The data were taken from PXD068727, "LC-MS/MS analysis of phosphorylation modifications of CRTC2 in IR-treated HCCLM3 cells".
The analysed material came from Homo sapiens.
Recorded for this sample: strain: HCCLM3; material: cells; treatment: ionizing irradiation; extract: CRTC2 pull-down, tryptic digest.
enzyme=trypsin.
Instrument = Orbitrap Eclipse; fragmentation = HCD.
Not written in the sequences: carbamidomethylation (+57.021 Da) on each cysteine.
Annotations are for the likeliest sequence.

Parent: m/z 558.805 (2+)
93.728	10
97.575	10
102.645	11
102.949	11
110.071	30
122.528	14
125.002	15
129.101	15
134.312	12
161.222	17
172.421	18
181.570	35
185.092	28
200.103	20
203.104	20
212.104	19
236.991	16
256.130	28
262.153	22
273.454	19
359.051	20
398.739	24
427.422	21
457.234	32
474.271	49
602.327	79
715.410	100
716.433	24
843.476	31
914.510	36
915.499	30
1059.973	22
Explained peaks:
715.410 → y6
602.327 → y5
474.271 → y4
914.510 → y8
843.476 → y7
185.092 → b2-H2O
256.130 → b3-H2O
200.103 → internal AQ
203.104 → b2
Match: TTAQLQAVER (0.99)
Mods: none | Chemical formula: C46H81N15O17 | Explained intensity: 47% | Cleavages seen: 5 of 9 | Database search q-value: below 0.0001 | Species: Homo sapiens | Order not shown by the fragments: A7-R10